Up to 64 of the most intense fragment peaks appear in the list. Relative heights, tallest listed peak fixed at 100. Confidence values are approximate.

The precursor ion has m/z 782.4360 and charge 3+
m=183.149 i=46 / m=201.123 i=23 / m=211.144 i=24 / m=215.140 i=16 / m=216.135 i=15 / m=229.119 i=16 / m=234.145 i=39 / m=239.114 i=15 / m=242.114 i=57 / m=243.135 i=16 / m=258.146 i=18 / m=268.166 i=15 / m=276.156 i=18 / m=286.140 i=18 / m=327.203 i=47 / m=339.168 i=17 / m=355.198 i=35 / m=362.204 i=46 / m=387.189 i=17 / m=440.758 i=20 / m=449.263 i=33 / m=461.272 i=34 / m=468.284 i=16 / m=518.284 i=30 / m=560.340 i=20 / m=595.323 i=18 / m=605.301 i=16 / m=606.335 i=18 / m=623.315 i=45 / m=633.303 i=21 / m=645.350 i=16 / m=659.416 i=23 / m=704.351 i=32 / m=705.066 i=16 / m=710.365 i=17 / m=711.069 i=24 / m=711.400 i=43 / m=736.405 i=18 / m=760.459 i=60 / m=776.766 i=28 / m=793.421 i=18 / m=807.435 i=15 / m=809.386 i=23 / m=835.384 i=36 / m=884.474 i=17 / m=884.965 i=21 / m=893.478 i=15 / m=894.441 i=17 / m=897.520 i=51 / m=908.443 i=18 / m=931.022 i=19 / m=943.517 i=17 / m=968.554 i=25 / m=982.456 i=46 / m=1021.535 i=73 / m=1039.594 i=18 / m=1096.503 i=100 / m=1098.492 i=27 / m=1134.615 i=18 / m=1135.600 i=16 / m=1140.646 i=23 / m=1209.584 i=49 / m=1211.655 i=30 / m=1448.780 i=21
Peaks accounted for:
m/z 234.145: y2
m/z 362.204: y4
m/z 461.272: y5
m/z 560.340: y6
m/z 659.416: y7
m/z 760.459: y8
m/z 897.520: y9
m/z 449.263: y9²⁺
m/z 968.554: y10
m/z 1039.594: y11
m/z 1140.646: y12
m/z 606.335: y13²⁺
m/z 711.069: y22³⁺
m/z 623.315: b6
m/z 736.405: b7
m/z 908.443: b9
m/z 1021.535: b10
m/z 1134.615: b11
m/z 1448.780: b15
m/z 793.421: b16²⁺
m/z 893.478: b18²⁺
m/z 216.135: y2-H2O
m/z 605.301: b6-H2O
m/z 884.474: b18-H2O²⁺
m/z 595.323: a6
m/z 776.766: prec-NH3³⁺
m/z 201.123: TV internal
m/z 229.119: DL internal
m/z 239.114: TH internal
m/z 286.140: DLG internal
m/z 327.203: VVGA internal
m/z 387.189: DLGT internal
m/z 711.400: y22³⁺ 13C
Sequences that fit:
#1 VDLGTHIDGLIATAAHTVVVGASK [near certain, 99%]
PTMs: none
Molecular formula: C103H173N29O33
Mass error: +4.7 ppm
Share of listed intensity explained: 52%
Residues the ladder does not order: V1-D2, L3-H6, D8-G9, G21-A22, S23-K24

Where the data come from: Digestion protease: trypsin. How were the ions fragmented? By HCD.